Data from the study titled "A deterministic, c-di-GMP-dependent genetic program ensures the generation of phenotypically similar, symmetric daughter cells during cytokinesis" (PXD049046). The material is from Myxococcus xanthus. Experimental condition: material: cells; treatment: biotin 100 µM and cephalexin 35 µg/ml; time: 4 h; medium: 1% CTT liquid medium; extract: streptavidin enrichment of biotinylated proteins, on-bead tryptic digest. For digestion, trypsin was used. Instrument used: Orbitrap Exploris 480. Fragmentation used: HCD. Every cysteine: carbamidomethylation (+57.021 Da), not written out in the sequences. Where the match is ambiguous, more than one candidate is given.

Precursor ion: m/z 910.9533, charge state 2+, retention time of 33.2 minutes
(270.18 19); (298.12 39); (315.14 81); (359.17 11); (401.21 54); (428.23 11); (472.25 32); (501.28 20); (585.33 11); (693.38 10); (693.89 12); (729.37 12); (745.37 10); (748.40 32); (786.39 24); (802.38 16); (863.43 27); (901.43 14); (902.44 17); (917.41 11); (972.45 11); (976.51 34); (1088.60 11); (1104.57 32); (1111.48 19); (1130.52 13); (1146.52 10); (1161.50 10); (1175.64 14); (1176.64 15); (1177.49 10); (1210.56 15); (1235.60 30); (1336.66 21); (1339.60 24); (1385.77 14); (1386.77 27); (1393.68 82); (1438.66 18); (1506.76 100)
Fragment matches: y13 at 1506.76; y12 at 1393.68; b2 at 315.14; y3 at 401.21; b2-NH3 at 298.12; y8 at 976.51; y4 at 472.25; y9 at 1104.57; y6 at 748.40; y10 at 1235.60; y7 at 863.43; y11 at 1336.66; parent-NH3 2+ at 902.44; b3 at 428.23; y5 at 585.33; y13-NH3 2+ at 745.37
Possible peptides:
* WQLGTMQLDYLAPER [secure]
Modified residues: none | Mass error: -0.4 ppm | Explained intensity: 63% | Cleavages seen: 11 of 14 | Precursor neutral mass: 1819.892 Da | Order taken from the database: W1-Q2, P13-R15